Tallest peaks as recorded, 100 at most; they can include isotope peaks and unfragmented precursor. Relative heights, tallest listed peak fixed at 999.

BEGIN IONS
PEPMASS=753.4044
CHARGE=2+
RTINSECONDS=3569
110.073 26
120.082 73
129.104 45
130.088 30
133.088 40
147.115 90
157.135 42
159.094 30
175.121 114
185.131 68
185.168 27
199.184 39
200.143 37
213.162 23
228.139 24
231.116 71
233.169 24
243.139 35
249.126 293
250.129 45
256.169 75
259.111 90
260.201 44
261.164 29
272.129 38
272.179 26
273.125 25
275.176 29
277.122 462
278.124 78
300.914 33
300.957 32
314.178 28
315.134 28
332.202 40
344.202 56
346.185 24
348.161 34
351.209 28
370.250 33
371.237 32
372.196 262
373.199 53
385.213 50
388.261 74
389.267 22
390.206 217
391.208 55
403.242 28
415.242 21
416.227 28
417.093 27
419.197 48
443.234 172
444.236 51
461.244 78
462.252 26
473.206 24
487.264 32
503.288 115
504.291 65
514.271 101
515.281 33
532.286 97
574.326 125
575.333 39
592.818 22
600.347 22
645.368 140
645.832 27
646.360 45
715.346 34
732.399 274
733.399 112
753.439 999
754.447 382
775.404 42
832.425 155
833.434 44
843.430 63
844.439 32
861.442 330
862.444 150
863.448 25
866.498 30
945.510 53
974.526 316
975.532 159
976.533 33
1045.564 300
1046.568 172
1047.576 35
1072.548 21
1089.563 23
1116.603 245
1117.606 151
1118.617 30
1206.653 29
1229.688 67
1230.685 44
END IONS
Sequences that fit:
#1 EFLAALESAADQIK (prob. 0.99)
Mods: none | Precursor mass error: +11.2 ppm | Share of listed intensity explained: 67% | Bonds covered: 12 of 13 | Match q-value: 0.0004 | Source protein: 30S ribosomal protein S1 (rpsA, A0AB35G0T7) | Organism: Leuconostoc gelidum | Measured neutral mass: 1504.794 Da
Ions assigned:
* 120.082 = imm F
* 129.104 = y1-H2O
* 130.088 = y1-NH3
* 147.115 = y1
* 157.135 = LA-CO internal
* 185.131 = LA internal
* 233.169 = FL-CO internal
* 249.126 = a2
* 250.129 = a2 M+1
* 256.169 = LAA internal
* 259.111 = b2-H2O
* 260.201 = y2
* 261.164 = FL internal
* 277.122 = b2
* 278.124 = b2 M+1
* 315.134 = ADQ internal
* 332.202 = FLA internal
* 370.250 = y3-H2O
* 371.237 = y3-NH3
* 372.196 = b3-H2O
* 373.199 = b3-H2O M+1
* 385.213 = AALE internal
* 388.261 = y3
* 389.267 = y3 M+1
* 390.206 = b3
* 391.208 = b3 M+1
* 403.242 = FLAA internal
* 443.234 = b4-H2O
* 444.236 = b4-H2O M+1
* 461.244 = b4
* 462.252 = b4 M+1
* 503.288 = y4
* 504.291 = a5
* 514.271 = b5-H2O
* 532.286 = b5
* 574.326 = y5
* 575.333 = y5 M+1
* 645.368 = b6
* 732.399 = y7
* 733.399 = y7 M+1
* 843.430 = b8-H2O
* 844.439 = b8-H2O M+1
* 861.442 = b8
* 862.444 = b8 M+1
* 863.448 = b8 M+2
* 974.526 = y9
* 975.532 = y9 M+1
* 976.533 = y9 M+2
* 1045.564 = y10
* 1046.568 = y10 M+1
* 1047.576 = y10 M+2
* 1116.603 = y11
* 1117.606 = y11 M+1
* 1118.617 = y11 M+2
* 1229.688 = y12
* 1230.685 = y12 M+1

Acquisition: Conditions of this sample: material: bacterial cells; medium: meat simulation medium; time: exponential growth phase. The protease here was trypsin. MS instrument: Q Exactive HF-X | fragmentation: HCD.